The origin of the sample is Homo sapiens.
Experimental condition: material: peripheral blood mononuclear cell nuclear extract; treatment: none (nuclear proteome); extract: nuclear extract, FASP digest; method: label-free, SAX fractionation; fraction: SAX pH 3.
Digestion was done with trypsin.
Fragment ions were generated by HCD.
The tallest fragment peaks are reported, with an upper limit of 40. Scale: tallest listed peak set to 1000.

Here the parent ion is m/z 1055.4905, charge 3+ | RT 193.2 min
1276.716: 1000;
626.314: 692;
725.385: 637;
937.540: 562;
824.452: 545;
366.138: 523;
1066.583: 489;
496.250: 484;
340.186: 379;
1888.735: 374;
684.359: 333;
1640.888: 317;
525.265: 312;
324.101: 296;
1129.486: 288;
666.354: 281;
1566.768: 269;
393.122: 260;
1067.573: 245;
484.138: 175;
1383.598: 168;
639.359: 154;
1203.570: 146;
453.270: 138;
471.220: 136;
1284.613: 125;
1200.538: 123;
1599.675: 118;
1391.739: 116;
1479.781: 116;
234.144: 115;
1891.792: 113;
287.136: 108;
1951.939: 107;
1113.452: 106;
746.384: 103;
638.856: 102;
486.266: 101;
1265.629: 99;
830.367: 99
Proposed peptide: YC(cam)C(cam)IYGSHTAGLSESSDPLELVVTGAYSK
Assignment confidence: 99%
PTMs: carbamidomethylation on C2 and carbamidomethylation on C3
Chemical formula: C137H210N34O48S2
Monoisotopic mass: 3163.4478 Da
Precursor error: +0.6 ppm
Matched intensity: 60%
Protein match: Leukocyte immunoglobulin-like receptor subfamily A member 3 (LILRA3, Q8N6C8)
Protein positions: 96-124
Residues the ladder does not order: Y1-C2, Y5-L12, S13-E14, P18-L19, G25-Y27, S28-K29
Matched peaks: 234.144 y2, 324.101 b2, 340.186 internal PLE, 453.270 internal PLEL, 484.138 b3, 525.265 y5, 626.314 y6, 638.856 y12++, 639.359 y12++ 13C, 725.385 y7, 824.452 y8, 937.540 y9, 1066.583 y10, 1276.716 y12, 1284.613 y25++, 1383.598 b12, 1391.739 y13, 1599.675 b14, 1888.735 b17